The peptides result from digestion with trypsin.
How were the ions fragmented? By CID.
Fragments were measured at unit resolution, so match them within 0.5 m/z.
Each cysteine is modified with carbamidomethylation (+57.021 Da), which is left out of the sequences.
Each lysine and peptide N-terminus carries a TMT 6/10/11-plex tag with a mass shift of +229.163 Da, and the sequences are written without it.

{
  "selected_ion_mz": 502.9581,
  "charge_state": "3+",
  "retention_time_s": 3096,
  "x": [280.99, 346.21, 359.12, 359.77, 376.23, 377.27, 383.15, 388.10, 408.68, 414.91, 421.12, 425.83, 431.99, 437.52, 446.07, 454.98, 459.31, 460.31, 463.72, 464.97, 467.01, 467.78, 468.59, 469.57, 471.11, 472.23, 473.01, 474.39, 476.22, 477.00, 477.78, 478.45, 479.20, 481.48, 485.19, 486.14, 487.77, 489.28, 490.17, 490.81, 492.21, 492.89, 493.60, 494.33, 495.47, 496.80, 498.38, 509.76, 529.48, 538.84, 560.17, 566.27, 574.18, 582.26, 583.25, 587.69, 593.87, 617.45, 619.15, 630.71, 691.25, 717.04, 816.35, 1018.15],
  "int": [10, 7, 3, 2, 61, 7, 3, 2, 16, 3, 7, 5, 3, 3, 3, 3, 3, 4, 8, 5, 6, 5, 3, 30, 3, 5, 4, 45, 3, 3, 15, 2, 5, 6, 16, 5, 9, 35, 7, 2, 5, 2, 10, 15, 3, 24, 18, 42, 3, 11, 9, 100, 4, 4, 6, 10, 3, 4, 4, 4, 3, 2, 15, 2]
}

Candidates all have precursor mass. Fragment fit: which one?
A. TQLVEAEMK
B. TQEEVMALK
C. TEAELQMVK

The answer is TQEEVMALK, option B. How many b and y ions does each candidate match? 3 for A, 11 for B and 3 for C.

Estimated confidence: secure
Ions assigned:
- y1, 376.23
- y2, 489.28
- y3^2+, 280.99
- y4, 691.25
- y4^2+, 346.21
- y6^2+, 460.31
- b2, 459.31
- b5, 816.35
- b5^2+, 408.68
- b6^2+, 474.39
- b7^2+, 509.76
- b8^2+, 566.27
- y3 or a3, 560.17
- y1 isotope, 377.27
- y2 isotope, 490.17